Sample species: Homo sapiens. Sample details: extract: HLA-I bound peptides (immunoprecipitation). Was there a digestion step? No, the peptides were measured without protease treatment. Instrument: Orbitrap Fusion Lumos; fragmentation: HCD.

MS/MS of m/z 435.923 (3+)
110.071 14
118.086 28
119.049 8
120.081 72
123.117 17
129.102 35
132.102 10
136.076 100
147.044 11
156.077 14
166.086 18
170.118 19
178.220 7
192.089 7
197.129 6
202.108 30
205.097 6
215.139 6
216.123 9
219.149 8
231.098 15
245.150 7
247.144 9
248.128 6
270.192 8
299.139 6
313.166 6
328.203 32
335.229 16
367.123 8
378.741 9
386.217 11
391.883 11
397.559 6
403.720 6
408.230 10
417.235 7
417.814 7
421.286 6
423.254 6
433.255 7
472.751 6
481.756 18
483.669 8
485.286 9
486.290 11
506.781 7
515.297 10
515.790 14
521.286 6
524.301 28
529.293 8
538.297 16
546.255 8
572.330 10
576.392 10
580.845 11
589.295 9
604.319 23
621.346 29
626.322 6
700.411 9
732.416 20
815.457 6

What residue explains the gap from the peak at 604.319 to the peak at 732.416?
The difference is 128.097, which corresponds to lysine (K), residue mass 128.095.

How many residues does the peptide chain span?
11 residues in total.

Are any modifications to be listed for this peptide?
None to report.

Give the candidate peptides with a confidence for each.
RIYGNKTELLV
Chance of being right: 0.99

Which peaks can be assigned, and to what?
- 118.086: y1
- 136.076: Y immonium
- 270.192: b2
- 408.230: b7-H2O(2+)
- 417.235: b7(2+)
- 433.255: b3
- 472.751: b8-H2O(2+)
- 481.756: b8(2+)
- 529.293: b9-H2O(2+)
- 538.297: b9(2+)
- 604.319: b5
- 732.416: b6
- 815.457: b7-H2O

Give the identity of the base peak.
m/z 136.076 corresponds to Y immonium, i.e. the immonium ion of tyrosine.

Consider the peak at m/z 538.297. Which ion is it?
At m/z 538.297: b9(2+), corresponding to the first 9 residues (RIYGNKTEL), charge 2+.

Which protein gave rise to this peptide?
Ethanolamine kinase 1 (ETNK1, Q9HBU6), residues 167 to 177.